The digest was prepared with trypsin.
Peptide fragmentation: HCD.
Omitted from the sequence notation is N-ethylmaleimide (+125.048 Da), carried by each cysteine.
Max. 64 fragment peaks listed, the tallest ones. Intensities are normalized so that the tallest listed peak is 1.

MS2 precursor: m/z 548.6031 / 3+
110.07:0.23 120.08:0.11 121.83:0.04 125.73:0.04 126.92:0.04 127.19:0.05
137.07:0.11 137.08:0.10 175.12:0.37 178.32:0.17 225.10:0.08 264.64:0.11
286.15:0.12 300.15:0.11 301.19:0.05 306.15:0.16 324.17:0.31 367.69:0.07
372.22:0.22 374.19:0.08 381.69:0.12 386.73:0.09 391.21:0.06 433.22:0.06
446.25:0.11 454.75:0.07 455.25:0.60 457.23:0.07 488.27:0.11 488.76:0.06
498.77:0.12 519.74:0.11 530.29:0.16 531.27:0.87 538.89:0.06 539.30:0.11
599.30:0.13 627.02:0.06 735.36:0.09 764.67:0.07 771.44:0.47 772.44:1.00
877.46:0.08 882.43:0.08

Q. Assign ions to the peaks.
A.
ion	m/z
y3	372.22
y6	735.36
y7	882.43
b3	457.23
b4++	264.64
b5	599.30
b5++	300.15
b6++	381.69
b8++	519.74
imm H	110.07
imm F	120.08

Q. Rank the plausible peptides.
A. RYHAAYFEAYPQK
Conf.: 0.99

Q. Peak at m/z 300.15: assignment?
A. You are looking at b5++ at m/z 300.15, which corresponds to the first 5 residues (RYHAA), charge 2+.

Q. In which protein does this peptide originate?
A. Acetoacetate-CoA synthase (Rt10032_c08g3590, A0A511KGS7, Rhodotorula toruloides), residues 500 to 512 (shared; other genes: 3).

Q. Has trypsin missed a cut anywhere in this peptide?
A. 1 in total, after R1.